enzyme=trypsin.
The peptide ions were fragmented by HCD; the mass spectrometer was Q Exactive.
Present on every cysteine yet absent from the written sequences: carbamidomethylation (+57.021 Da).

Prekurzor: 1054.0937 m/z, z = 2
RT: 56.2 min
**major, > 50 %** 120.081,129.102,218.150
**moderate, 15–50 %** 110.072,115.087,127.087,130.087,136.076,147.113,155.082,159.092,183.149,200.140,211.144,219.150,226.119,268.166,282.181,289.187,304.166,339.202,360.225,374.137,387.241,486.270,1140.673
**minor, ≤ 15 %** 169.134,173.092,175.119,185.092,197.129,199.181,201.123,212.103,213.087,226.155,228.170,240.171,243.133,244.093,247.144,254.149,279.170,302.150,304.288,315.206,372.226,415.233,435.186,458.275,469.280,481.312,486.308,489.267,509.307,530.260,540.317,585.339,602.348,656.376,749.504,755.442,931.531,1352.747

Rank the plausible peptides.
VFGPLAGLPDPTRLALEAAAK
How sure: 90%
Runners-up: none

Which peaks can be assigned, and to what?
147.113 → y1
218.150 → y2
289.187 → y3
360.225 → y4
489.267 → y5
602.348 → y6
1140.673 → y11
1352.747 → y13
247.144 → b2
304.166 → b3
585.339 → b6
755.442 → b8
129.102 → y1-H2O
130.087 → y1-NH3
200.140 → y2-H2O
201.123 → y2-NH3
219.150 → a2
268.166 → int. GPL
282.181 → int. PLA
302.150 → int. FGP
339.202 → int. GPLA
415.233 → int. FGPL
120.081 → imm. F

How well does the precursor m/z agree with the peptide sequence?
Theoretical m/z = 1054.0991, thus error = -5.2 ppm.